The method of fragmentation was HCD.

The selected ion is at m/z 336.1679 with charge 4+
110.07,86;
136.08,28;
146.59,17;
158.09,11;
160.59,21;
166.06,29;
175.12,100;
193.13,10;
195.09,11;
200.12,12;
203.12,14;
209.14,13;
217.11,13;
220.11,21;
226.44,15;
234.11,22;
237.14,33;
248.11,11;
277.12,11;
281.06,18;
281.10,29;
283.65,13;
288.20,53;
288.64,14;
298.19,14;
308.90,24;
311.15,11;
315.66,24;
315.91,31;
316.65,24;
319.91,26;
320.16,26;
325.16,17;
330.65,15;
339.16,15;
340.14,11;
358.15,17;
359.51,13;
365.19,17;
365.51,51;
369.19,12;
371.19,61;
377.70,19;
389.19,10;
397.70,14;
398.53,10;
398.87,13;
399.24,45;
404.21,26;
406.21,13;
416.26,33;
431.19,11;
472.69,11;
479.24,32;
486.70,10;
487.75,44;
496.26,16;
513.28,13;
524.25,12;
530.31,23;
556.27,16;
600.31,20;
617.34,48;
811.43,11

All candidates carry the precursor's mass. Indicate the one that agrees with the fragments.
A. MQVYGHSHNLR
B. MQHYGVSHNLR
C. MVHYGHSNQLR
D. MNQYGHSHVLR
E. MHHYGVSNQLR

C: MVHYGHSNQLR. The matched b and y ions number 3 for A, 3 for B, 12 for C, 3 for D and 6 for E.

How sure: almost certain
Labelled peaks: 110.07 [H immonium]; 136.08 [Y immonium]; 158.09 [y_1-NH3]; 175.12 [y_1]; 195.09 [int(GH)]; 200.12 [y_3-NH3++]; 203.12 [a_2]; 209.14 [int(VH-CO)]; 237.14 [int(VH)]; 288.20 [y_2]; 358.15 [int(HYG)]; 369.19 [y_6-NH3++]; 371.19 [y_9+++]; 377.70 [y_6++]; 397.70 [y_7-NH3++]; 399.24 [y_3-NH3]; 404.21 [y_10+++]; 406.21 [y_7++]; 416.26 [y_3]; 479.24 [y_8-NH3++]; 487.75 [y_8++]; 513.28 [y_4-NH3]; 530.31 [y_4]; 556.27 [y_9++]; 600.31 [y_5-NH3]; 617.34 [y_5]; 811.43 [y_7]